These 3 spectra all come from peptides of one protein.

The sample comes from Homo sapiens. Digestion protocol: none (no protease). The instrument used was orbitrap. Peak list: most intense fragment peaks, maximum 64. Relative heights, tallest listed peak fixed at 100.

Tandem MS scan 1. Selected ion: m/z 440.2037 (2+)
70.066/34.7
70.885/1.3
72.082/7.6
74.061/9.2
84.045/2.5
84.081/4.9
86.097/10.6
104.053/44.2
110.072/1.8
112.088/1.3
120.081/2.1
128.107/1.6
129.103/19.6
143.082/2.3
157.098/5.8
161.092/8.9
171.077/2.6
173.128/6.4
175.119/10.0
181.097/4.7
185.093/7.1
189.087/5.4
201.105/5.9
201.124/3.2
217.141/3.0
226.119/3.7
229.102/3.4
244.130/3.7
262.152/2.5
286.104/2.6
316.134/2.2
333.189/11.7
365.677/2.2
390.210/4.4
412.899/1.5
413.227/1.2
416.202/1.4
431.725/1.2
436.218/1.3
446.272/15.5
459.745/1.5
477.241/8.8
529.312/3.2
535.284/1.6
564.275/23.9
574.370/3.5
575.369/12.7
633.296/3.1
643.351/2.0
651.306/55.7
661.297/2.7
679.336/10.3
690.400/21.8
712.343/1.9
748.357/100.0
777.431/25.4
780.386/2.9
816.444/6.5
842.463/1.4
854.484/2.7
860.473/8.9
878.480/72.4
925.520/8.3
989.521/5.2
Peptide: MPSSSGSAR (almost certain, 99%)
Fragment matches: imm(P) 70.066, imm(M) 104.053, imm(R-NH3) 112.088, PS-CO internal 157.098, y1 175.119, PS internal 185.093, a2 201.105, b2 229.102, b3 316.134, y3 333.189, y8-H2O(2+) 365.677, y4 390.210, y5 477.241, y6 564.275, y7-H2O 633.296, y7 651.306, y8 748.357

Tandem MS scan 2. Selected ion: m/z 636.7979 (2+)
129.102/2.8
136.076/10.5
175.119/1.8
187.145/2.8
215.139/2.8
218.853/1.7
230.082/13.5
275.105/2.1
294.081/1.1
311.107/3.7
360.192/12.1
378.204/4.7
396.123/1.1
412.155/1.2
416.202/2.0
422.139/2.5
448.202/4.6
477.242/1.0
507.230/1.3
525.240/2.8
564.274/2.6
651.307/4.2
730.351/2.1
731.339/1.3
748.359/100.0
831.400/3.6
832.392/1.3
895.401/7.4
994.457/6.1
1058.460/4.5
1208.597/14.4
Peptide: LTYM(ox)PSSSGSAR (almost certain, 99%)
Fragment matches: imm(Y) 136.076, y1 175.119, a2 187.145, b2 215.139, YM(ox) internal 311.107, b3-H2O 360.192, b3 378.204, TYM(ox) internal 412.155, y9-CH4SO(2+) 416.202, y9(2+) 448.202, y5 477.242, b4-H2O 507.230, b4 525.240, y6 564.274, y7 651.307, y8-H2O 730.351, y8-NH3 731.339, y8 748.359, y9-CH4SO 831.400, y9 895.401, y10-CH4SO 994.457, y10 1058.460

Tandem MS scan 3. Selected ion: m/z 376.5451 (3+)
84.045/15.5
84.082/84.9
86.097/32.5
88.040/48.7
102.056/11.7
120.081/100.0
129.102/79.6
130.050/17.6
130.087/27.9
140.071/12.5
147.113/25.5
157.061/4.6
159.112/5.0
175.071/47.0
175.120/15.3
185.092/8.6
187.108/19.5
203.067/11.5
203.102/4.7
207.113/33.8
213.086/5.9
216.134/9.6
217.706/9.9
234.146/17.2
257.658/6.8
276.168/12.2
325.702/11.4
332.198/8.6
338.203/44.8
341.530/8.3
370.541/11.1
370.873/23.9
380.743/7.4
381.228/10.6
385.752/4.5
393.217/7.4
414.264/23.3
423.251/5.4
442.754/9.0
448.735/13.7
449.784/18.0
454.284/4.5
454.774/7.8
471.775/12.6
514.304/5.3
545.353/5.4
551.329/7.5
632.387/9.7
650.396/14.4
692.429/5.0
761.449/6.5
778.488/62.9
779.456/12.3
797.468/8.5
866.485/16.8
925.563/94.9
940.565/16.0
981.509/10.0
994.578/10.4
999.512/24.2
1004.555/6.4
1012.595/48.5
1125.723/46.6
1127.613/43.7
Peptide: DSFKRIFSK (almost certain, 99%)
Fragment matches: imm(K-NH3) 84.082, imm(L/I) 86.097, a1 88.040, imm(F) 120.081, y1-H2O 129.102, y1-NH3 130.087, y1 147.113, a2 175.071, b2 203.067, y2-H2O 216.134, y2 234.146, y5(2+) 325.702, y8(3+) 338.203, parent-H2O(3+) 370.541, parent-NH3(3+) 370.873, y6-H2O(2+) 380.743, y7-H2O(2+) 454.284, y7-NH3(2+) 454.774, FKRI internal 545.353, y5-H2O 632.387, y5 650.396, y6 778.488, y7 925.563, b8 981.509, y8-H2O 994.578, y8 1012.595

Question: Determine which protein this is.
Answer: Dual specificity protein phosphatase 10 (DUSP10, Q9Y6W6).

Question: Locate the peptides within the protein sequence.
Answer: LTYMPSSSGSAR (58-69), MPSSSGSAR (61-69), DSFKRIFSK (223-231).

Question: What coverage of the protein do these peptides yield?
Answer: The protein has 482 residues and they cover 21 of them (4%).